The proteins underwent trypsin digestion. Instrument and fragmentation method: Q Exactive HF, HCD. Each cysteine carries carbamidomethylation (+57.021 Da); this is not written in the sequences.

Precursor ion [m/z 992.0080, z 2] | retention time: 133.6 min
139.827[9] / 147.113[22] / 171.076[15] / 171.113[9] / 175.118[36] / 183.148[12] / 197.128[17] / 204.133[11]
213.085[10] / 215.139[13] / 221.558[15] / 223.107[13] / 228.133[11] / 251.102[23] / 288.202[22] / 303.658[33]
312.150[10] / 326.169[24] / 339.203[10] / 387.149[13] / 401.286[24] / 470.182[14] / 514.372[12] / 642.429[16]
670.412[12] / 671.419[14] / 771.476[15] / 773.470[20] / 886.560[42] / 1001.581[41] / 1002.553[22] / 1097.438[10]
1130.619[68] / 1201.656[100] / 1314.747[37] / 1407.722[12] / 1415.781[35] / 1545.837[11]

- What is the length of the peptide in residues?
  The peptide has 17 residues.

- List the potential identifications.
  YSSTETLAEDLMQLLIR, very strong, 99%

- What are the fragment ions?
    1201.656 y10
  1130.619 y9
  886.560 y7
  1001.581 y8
  1314.747 y11
  175.118 y1
  1415.781 y12
  401.286 y3
  251.102 b2
  288.202 y2
  773.470 y6
  197.128 int TL-H2O
  642.429 y5
  215.139 int TL
  223.107 a2
  514.372 y4